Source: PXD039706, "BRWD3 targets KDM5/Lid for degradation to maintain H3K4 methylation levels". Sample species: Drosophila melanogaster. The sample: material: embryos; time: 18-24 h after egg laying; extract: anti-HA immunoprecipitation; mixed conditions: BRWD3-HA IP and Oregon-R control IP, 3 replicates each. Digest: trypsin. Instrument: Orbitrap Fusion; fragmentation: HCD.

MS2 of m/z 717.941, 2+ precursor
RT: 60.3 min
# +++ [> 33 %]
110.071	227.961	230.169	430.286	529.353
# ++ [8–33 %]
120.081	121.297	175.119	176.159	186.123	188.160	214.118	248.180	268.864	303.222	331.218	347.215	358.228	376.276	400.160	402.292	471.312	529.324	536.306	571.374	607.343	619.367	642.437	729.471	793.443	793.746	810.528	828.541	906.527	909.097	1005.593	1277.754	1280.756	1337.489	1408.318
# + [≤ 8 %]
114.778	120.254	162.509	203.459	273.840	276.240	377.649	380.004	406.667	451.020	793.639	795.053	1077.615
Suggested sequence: [+229.1629]-TVVLSVAC[+57.0215]K[+229.1629]
Probability correct: 99%
Lower-ranked matches: none found
Theoretical neutral mass: 1433.8682 Da; Matched intensity: 54%; Bonds covered: 8 of 8; Protein: Sponge, isoform E (spg, Q9VAS8); Position in protein: 843-851; Species: Drosophila melanogaster; Measured neutral mass: 1433.867 Da
Assigned peaks: 376.276 y1, 536.306 y2, 607.343 y3, 793.443 y5, 906.527 y6, 1005.593 y7, 331.218 b1, 430.286 b2, 529.353 b3, 642.437 b4, 729.471 b5, 828.541 b6, 810.528 b6-H2O, 303.222 a1, 402.292 a2, 230.169 whole tag